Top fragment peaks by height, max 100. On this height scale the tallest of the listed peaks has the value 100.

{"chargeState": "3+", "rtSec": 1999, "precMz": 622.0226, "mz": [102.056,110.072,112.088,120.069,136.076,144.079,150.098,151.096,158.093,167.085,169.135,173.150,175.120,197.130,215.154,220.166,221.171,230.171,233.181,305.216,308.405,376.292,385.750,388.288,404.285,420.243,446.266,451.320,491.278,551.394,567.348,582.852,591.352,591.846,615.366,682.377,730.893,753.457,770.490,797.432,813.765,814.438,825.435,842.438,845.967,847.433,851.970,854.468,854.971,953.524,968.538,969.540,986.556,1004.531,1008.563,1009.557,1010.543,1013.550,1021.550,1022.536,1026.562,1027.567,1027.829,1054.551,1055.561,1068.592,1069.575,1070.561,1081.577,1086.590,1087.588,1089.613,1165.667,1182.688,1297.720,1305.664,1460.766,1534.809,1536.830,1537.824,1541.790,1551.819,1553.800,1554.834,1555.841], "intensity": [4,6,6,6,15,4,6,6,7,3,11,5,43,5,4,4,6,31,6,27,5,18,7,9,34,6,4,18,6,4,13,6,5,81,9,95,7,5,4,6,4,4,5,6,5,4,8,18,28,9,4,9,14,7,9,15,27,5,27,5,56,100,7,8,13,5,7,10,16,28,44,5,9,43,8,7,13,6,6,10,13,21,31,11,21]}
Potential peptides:
#1 (+304.21)-VYDPVSEYK(+304.21)R	0.99
Mods: a TMTpro tag on the N-terminus and a TMTpro tag on K9
Elemental formula: C73[13C]14H136N16[15N]4O24
Mass error: +3.9 ppm
Explained intensity: 37%
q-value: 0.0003
Protein: Phosphatidylinositol-3-phosphate phosphatase MTMR1 (Mtmr1, Q9Z2C4)
Protein's organism: Mus musculus
Order not shown by the fragments: P4-V5, S6-E7, Y8-K9
Fragment assignments:
y1 175.12
y3 770.49
y3++ 385.75
y5 986.56
y7 1182.69
y7++ 591.85
y8 1297.72
y9 1460.77
y9++ 730.89
b1 404.29
b2 567.35
b3 682.38
y1-NH3 158.09
y3-NH3 753.46
y5-NH3 969.54
y6-NH3 1068.59
y7-NH3 1165.67
a1 376.29
imm. E 102.06
imm. R-NH3 112.09
imm. Y 136.08
cleaved tag 305.22

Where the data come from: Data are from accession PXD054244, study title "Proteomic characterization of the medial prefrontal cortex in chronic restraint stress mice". Taxon: Mus musculus. Conditions of this sample: material: medial prefrontal cortex. Digestion: trypsin. The mass spectrometer was Orbitrap Fusion Lumos.